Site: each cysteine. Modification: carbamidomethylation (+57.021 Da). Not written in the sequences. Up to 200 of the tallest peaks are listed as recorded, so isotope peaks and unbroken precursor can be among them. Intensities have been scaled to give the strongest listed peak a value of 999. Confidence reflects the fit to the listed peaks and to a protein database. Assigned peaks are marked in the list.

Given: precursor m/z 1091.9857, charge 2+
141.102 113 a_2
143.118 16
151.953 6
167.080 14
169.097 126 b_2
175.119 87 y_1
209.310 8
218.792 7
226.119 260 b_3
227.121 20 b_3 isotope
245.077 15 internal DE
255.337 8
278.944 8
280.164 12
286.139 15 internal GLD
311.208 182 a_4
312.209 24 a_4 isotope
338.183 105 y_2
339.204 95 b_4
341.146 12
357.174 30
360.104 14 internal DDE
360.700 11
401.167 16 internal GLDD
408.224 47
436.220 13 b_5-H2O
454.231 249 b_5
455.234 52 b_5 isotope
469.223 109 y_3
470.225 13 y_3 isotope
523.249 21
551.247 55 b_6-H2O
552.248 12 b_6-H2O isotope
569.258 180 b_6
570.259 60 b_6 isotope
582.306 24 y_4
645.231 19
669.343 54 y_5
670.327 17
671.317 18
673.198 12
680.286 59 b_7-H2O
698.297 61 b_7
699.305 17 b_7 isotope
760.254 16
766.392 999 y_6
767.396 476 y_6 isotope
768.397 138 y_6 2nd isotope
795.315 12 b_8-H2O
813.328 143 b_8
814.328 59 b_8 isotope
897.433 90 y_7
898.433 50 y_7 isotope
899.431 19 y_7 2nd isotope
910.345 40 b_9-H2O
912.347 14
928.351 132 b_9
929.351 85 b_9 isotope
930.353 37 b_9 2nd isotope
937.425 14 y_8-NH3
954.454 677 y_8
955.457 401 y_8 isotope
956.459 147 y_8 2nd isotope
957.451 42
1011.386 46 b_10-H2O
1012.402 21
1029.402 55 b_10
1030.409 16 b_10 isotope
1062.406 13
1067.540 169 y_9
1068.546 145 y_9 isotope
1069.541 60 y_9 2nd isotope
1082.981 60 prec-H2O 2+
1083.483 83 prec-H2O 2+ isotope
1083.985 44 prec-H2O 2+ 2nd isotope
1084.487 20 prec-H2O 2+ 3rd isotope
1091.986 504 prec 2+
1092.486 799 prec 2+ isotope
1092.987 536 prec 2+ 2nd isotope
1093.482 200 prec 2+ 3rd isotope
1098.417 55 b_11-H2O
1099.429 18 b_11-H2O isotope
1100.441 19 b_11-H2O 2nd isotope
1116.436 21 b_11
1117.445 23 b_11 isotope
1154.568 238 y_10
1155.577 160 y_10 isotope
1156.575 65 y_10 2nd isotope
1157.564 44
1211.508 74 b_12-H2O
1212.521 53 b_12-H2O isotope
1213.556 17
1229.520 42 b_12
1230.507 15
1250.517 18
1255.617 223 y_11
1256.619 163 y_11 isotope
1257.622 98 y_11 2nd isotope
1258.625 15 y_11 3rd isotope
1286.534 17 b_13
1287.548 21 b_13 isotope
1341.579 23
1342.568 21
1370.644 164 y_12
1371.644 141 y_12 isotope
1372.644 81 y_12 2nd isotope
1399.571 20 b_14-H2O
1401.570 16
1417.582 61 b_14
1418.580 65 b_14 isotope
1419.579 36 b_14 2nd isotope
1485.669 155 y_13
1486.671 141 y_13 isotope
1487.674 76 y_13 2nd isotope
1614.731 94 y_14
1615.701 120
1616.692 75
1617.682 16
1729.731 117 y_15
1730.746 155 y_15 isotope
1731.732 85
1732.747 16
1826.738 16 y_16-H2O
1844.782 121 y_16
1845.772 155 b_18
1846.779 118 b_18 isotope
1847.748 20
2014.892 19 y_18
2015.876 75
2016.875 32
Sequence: PAGLDDEDDTSIGMPSLMYR
Confidence: very strong
Close rivals: nothing close
Mods: none | Chemical formula: C91H143N23O35S2 | Calculated mass: 2181.9558 Da | Intensity explained: 92% | Bond coverage: 18 of 19 | Taxon: Homo sapiens | Observed mass: 2181.957 Da | Stretches of unproven order: P1-A2

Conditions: Source organism: Homo sapiens. Fragmentation = HCD.